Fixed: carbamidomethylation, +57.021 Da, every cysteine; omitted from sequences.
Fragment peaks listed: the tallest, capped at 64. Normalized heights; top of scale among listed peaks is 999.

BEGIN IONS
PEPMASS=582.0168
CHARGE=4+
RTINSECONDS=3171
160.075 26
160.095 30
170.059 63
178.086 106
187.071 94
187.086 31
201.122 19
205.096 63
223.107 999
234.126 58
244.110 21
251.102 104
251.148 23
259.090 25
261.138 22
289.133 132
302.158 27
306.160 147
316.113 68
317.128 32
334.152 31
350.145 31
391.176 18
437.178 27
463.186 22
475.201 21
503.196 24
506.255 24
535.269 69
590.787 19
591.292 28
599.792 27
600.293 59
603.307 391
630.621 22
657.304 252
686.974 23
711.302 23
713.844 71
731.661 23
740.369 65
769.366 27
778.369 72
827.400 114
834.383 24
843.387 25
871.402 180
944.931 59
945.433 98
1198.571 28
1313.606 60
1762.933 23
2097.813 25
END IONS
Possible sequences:
* SYWFGEEIDEK(gg)SHPGSSQK | confident, 99%
PTMs: a diglycine remnant of ubiquitin on K11; Formula: C102H145N27O36; Calculated mass: 2324.0346 Da; Mass error: +1.5 ppm; Matched intensity: 80%; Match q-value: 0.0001; Protein: Phospholipid-transporting ATPase ABCA1 (Abca1, P41233); Location: 863-881
Fragment ions: 223.11: a2, 603.31: y6, 657.30: y11++, 871.40: y15++, 306.16: int. WF-CO, 827.40: y8, 251.10: b2, 945.43: y16++ isotope, 187.07: int. GE, 778.37: y13++, 713.84: y12++, 535.27: y9++, 316.11: int. GEE, 740.37: y7, 205.10: int. FG, 1313.61: y11, 600.29: int. IDEK(gg), 944.93: y16++, 334.15: int. WF, 1198.57: y10, 591.29: y10-H2O++ isotope, 437.18: b3, 769.37: y13-H2O++, 302.16: y6++, 599.79: y10++, 259.09: int. EE, 506.26: y5, 834.38: y14-NH3++, 590.79: y10-H2O++, 391.18: int. WFG

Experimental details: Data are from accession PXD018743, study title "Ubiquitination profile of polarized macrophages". The sample material stems from Mus musculus. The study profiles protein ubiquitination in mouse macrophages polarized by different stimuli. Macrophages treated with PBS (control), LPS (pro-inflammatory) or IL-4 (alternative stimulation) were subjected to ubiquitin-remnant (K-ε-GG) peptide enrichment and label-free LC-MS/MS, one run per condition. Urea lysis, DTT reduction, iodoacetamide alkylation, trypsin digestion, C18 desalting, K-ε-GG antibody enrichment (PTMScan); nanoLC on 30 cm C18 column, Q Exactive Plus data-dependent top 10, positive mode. Sample details: material: macrophages; treatment: vehicle (PBS); extract: K-ε-GG ubiquitin remnant peptide enrichment. The enzyme used for digestion was trypsin. The fragmentation method was HCD.